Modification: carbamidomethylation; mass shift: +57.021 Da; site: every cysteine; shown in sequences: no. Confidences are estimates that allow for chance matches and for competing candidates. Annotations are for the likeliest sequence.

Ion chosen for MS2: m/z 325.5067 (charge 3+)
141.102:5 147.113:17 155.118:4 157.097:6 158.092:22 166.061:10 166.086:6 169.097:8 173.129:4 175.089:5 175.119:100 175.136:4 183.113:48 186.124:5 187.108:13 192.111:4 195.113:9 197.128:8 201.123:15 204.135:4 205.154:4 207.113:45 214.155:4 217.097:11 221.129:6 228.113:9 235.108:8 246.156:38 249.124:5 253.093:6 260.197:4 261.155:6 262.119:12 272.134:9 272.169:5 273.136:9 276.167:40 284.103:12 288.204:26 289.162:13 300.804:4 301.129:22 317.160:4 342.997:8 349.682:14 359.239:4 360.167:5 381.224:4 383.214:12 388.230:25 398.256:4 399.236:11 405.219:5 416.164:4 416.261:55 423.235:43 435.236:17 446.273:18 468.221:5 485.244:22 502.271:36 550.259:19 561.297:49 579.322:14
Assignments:
ion	m/z
y1	175.119
y2	288.204
y3	359.239
y4	446.273
y5	561.297
y6(2+)	349.682
y1-NH3	158.092
Peptide matches: {"IYHDSALR": "99%"}
PTMs: none; Monoisotopic mass: 973.4981 Da; Error: +0.1 ppm; Explained intensity: 24%; Backbone bonds with an ion: 6 of 7; Protein match: Arpin (Arpin, A6JC74); Species: Rattus norvegicus; Measured neutral mass: 973.498 Da; Order not shown by the fragments: I1-Y2

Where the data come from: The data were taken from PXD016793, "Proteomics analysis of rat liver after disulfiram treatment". Biological source: Rattus norvegicus. Sample details: strain: Sprague-Dawley; material: liver; treatment: disulfiram; dose: 100 mg/kg body weight; medium: standard diet; time: 12 weeks. The digesting enzyme was trypsin. MS/MS on Q Exactive, fragmentation by HCD.